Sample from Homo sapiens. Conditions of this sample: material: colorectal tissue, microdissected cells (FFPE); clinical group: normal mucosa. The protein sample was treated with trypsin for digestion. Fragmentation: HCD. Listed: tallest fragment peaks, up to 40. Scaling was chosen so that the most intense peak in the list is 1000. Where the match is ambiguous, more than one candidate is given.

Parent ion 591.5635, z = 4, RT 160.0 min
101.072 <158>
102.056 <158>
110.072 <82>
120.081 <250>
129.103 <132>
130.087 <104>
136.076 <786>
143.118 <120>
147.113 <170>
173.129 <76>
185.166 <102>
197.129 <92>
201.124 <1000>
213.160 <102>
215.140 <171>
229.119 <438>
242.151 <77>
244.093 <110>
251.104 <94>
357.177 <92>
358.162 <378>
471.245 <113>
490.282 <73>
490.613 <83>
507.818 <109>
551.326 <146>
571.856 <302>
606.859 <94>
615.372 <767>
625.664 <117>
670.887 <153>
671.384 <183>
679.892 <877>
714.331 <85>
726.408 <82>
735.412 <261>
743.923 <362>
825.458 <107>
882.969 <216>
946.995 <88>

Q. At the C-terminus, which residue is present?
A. That is lysine (K).

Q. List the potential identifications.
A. DLEIQDYQESGATLIRDRLK
Confidence: almost certain

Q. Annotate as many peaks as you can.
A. 101.072 (imm Q), 102.056 (imm E), 129.103 (y1-H2O), 130.087 (y1-NH3), 136.076 (imm Y), 147.113 (y1), 197.129 (TL-H2O internal), 201.124 (a2), 215.140 (TL internal), 229.119 (b2), 242.151 (IQ internal), 244.093 (QD internal), 357.177 (IQD internal), 358.162 (b3), 471.245 (b4), 571.856 (y10²⁺), 606.859 (y11-NH3²⁺), 615.372 (y11²⁺), 670.887 (y12-H2O²⁺), 671.384 (y12-NH3²⁺), 679.892 (y12²⁺), 714.331 (b6), 735.412 (y13-NH3²⁺), 743.923 (y13²⁺), 825.458 (y14²⁺), 882.969 (y15²⁺), 946.995 (y16²⁺)

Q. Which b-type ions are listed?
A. b2, b3, b4 and b6.

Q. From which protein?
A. Non-homologous end-joining factor 1 (NHEJ1, Q9H9Q4), residues 161 to 180.

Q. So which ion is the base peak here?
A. The signal at m/z 201.124 corresponds to a2, namely the first 2 residues (DL), charge 1+, minus CO.

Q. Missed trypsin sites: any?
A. The count is 2, after R16 and R18.